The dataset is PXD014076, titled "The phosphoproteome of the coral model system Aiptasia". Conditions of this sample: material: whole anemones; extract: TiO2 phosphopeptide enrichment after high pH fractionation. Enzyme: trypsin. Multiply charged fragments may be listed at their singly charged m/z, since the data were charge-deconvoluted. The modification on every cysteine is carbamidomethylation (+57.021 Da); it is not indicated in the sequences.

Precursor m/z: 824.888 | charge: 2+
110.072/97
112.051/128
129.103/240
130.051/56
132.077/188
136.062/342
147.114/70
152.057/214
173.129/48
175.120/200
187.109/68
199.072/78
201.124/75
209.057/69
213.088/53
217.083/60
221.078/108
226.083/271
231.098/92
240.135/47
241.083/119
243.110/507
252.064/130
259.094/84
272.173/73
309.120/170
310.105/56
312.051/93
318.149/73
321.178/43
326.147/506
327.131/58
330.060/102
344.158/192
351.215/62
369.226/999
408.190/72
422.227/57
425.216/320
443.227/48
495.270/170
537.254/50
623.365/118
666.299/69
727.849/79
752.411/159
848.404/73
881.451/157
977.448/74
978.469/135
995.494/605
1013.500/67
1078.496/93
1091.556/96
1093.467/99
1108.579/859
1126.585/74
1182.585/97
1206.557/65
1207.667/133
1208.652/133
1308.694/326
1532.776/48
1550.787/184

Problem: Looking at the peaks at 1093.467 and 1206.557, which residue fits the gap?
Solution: The residue matching the gap of 113.090 is leucine or isoleucine (L/I), residue mass 113.084.

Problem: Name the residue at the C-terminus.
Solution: Arginine, i.e. R.

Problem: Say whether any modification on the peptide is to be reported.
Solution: Yes, namely phosphorylation on S11.

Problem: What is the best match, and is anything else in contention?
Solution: NQTVINEEKGS(+79.97)PPR
Estimated probability: 0.99
Could also be: nothing close

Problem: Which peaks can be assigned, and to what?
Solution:
int(TV-CO): 173.129
y1: 175.120
int(TV): 201.124
b2-NH3: 226.083
int(EE-CO): 231.098
int(EE-H2O): 241.083
b2: 243.110
int(EE): 259.094
y2: 272.173
b3-H2O: 326.147
b3-NH3: 327.131
b3: 344.158
y3-H2O: 351.215
y3: 369.226
b4-H2O: 425.216
b4: 443.227
y5-H3PO4: 495.270
y6-H3PO4: 623.365
y7-H3PO4: 752.411
y8-H3PO4: 881.451
y9-H3PO4: 995.494
y9: 1093.467
y10-H3PO4: 1108.579
b11-H3PO4: 1182.585
y10: 1206.557
y12-H3PO4: 1308.694

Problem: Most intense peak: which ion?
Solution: The ion y3 accounts for m/z 369.226: the last 3 residues (PPR), charge 1+.

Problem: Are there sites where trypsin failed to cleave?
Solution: The missed-cleavage count is 1, with no cut after K9.

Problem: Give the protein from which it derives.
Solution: Small subunit processome component 20 homolog (A0A913WTJ7), residues 1001 to 1014.